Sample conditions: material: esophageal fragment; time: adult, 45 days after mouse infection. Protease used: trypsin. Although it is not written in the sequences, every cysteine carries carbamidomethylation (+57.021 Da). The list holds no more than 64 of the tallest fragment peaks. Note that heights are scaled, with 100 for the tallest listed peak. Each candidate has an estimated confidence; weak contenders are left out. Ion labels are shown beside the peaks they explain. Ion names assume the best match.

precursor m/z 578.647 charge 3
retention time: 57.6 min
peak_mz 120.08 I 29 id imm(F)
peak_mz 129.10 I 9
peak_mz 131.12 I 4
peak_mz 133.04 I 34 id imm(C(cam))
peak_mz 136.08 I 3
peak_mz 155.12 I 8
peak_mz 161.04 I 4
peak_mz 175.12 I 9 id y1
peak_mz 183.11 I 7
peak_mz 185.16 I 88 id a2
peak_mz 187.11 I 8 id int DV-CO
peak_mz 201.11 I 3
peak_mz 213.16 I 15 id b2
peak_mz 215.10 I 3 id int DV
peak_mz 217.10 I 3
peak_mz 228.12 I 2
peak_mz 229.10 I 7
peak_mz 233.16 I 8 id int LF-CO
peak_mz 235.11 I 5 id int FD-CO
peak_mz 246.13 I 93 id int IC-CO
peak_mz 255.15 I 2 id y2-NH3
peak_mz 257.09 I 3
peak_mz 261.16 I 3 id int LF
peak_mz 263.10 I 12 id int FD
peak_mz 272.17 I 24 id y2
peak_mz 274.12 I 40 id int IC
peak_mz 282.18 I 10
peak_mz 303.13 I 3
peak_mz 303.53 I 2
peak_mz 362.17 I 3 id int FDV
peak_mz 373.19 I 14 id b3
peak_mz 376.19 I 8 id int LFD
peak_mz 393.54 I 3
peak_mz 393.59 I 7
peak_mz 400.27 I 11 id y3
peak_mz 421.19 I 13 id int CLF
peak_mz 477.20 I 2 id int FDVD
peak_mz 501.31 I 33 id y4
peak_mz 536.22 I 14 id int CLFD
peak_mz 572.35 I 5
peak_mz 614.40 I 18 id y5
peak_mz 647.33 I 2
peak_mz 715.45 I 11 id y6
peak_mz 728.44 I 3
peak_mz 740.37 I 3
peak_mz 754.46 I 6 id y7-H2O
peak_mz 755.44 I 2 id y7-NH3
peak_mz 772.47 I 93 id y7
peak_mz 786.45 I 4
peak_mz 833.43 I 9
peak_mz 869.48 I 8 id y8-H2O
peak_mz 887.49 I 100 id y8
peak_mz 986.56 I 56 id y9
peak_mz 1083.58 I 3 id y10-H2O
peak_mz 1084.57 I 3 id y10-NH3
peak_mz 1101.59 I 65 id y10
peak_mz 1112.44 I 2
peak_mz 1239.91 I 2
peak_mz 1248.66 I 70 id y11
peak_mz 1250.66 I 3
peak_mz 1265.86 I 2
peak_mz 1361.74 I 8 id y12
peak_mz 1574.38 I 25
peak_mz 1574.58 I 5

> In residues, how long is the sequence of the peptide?
It contains 15 residues.

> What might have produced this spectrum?
VICLFDVDGTLTKPR
Probability correct: 0.99

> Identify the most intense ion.
The signal at m/z 887.49 corresponds to y8, namely the last 8 residues (DGTLTKPR), charge 1+.

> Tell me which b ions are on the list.
b2 and b3.